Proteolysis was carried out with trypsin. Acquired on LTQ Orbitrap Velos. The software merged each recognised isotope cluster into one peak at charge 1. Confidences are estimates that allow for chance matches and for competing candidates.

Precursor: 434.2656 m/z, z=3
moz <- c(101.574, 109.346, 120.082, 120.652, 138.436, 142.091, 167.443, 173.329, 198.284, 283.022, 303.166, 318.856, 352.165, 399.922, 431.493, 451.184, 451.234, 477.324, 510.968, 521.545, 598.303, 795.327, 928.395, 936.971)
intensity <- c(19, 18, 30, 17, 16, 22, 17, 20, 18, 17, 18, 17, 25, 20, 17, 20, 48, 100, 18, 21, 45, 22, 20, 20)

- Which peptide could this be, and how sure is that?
  HDVVFLITK[+229.1629], probability 95%

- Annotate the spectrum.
  immonium F at 120.082 | b3 at 352.165 | b4 at 451.234 | y2 at 477.324 | b5 at 598.303

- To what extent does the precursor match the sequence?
  Error in ppm: -0.3 (calculated m/z 434.2657).

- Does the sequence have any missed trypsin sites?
  The peptide contains none.

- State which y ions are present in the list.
  y2.